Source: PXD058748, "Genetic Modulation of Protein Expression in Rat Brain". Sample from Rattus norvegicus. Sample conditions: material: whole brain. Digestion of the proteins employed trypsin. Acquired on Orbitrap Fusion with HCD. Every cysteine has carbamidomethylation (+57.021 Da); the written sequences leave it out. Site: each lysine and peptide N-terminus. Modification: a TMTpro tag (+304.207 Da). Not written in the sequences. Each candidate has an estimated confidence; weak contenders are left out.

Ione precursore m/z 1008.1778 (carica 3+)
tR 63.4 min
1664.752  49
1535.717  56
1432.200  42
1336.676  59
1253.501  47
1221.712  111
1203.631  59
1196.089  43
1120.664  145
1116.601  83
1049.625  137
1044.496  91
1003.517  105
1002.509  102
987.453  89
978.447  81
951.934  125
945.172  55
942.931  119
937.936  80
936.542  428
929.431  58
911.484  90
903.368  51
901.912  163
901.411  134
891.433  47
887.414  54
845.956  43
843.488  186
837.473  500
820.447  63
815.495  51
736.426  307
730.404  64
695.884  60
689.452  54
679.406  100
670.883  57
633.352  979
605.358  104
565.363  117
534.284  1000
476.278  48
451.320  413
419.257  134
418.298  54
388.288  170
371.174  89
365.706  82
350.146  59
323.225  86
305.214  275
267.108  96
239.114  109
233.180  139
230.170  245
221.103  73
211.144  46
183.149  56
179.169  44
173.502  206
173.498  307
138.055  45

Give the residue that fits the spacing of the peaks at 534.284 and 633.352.
Gap: 99.068 | Match: valine (V) | Residue mass: 99.068

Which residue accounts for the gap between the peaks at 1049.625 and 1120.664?
The separation is 71.039, consistent with alanine (A) at residue mass 71.037.

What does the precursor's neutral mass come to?
3021.512 Da, from (m/z − 1.00728) × 3.

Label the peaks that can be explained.
183.149 internal-PI-CO, 211.144 internal-PI, 221.103 internal-HT-H2O, 239.114 internal-HT, 267.108 internal-EH, 305.214 tag ion, 371.174 internal-PIC, 419.257 b(1), 451.320 y(1), 534.284 b(2), 565.363 y(2), 605.358 a(3), 633.352 b(3), 670.883 y(10)-H2O++, 679.406 y(3), 730.404 b(4), 736.426 y(4), 815.495 a(5), 820.447 y(5)-NH3, 837.473 y(5), 843.488 b(5), 901.411 b(13)++, 901.912 b(13)++ isotope, 936.542 y(6), 942.931 b(14)-H2O++, 951.934 b(14)++, 978.447 b(15)-H2O++, 987.453 b(15)++, 1002.509 p-NH3+++, 1003.517 b(6), 1049.625 y(7), 1116.601 b(7), 1120.664 y(8), 1203.631 b(8), 1221.712 y(9), 1535.717 b(11), 1664.752 b(12)

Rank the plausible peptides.
NDVPICLSCGDEHTAIVTGNNK [very strong]